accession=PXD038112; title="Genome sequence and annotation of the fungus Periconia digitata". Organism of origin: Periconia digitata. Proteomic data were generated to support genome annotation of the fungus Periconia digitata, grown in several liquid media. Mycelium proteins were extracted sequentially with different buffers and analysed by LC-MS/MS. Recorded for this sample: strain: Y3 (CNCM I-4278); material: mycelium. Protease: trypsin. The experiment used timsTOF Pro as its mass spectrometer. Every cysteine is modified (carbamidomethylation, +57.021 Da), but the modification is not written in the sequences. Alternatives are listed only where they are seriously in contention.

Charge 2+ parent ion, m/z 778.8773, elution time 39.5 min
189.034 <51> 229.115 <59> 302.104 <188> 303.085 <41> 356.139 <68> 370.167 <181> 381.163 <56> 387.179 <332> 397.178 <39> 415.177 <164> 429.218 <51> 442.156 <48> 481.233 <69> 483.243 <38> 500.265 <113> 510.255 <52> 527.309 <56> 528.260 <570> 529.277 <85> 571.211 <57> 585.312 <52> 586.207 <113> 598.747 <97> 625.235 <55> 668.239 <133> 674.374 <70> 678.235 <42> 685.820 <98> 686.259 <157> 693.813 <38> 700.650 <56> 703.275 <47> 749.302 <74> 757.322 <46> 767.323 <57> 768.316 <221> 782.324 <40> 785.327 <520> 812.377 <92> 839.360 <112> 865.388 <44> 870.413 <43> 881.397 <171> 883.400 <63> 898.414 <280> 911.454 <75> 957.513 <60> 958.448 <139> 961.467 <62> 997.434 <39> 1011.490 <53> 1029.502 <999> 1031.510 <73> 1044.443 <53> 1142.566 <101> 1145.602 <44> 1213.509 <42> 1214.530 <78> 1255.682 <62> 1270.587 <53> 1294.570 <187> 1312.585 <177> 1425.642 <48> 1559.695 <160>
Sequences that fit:
  ADDLLPEENDTVLL 0.99
Modifications: none | Chemical formula: C67H109N15O27 | Explained intensity: 42% | Bond coverage: 8 of 13 | Source protein: Cytochrome b-c1 complex subunit 7 (PDIGIT_LOCUS11425, A0A9W4UP93) | Taxon: Periconia digitata | Stretches of unproven order: A1-D3, P6-E8, D10-T11
Annotation:
mz,ion
302.104,b3
397.178,b4-H2O
415.177,b4
500.265,a5
510.255,b5-H2O
528.260,b5
674.374,y6
686.259,int PEENDT
865.388,b8-H2O
883.400,b8
997.434,b9
1011.490,y9-H2O
1029.502,y9
1142.566,y10
1213.509,b11
1255.682,y11
1294.570,b12-H2O
1312.585,b12
1425.642,b13